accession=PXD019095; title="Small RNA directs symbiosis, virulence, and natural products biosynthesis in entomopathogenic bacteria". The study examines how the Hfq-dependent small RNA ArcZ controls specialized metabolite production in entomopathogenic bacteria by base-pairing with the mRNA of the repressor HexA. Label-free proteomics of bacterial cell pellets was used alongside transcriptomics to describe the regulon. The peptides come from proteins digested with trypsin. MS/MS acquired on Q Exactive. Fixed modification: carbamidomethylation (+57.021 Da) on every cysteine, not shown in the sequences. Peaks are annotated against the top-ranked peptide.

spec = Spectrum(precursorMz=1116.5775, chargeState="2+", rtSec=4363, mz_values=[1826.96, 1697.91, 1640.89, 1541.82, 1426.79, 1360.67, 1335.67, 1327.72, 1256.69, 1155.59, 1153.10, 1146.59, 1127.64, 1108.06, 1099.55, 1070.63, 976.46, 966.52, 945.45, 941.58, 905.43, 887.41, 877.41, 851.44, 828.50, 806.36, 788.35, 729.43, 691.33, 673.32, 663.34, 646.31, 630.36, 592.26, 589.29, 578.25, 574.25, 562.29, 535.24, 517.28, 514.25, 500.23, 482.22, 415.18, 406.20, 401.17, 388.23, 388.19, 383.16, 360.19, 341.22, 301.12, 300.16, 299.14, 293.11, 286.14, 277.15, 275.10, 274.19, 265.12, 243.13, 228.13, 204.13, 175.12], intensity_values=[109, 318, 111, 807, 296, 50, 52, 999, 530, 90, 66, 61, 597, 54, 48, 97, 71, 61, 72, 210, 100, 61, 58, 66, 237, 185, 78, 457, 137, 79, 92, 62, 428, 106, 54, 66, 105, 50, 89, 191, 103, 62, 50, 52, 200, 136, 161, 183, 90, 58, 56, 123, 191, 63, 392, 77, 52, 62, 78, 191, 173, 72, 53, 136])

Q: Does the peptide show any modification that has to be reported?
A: No modification to report.

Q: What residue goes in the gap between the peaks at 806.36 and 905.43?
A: Peak-to-peak difference 99.07; matches valine (V), residue mass 99.07.

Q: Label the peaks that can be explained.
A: y1 (175.12); int LE (243.13); a2 (265.12); y2 (274.19); b2-H2O (275.10); int YL (277.15); int EGV (286.14); b2 (293.11); int LEG (300.16); b3-H2O (388.19); y3 (388.23); int EGVD (401.17); b3 (406.20); int DVAE (415.18); b4 (535.24); b5-H2O (574.25); b5 (592.26); y5 (630.36); a6 (663.34); b6-H2O (673.32); b6 (691.33); y6 (729.43); b7-H2O (788.35); b7 (806.36); y7 (828.50); b8-H2O (887.41); b8 (905.43); y8 (941.58); b9 (976.46); y9 (1070.63); precursor-NH3++ (1108.06); y10 (1127.64); y11 (1256.69); y12 (1327.72); y13 (1426.79); y14 (1541.82); y15 (1640.89); y16 (1697.91); y17 (1826.96)

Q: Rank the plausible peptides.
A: EYLEGVDVAEGELVVLENVR
Confidence: almost certain, 99%

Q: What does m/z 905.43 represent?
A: That's b8 at m/z 905.43, in other words the first 8 residues (EYLEGVDV), charge 1+.

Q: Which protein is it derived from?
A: Phosphoglycerate kinase (pgk, Q7N7Z5), residues 94 to 113.

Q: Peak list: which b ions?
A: b2, b3, b4, b5, b6, b7, b8 and b9.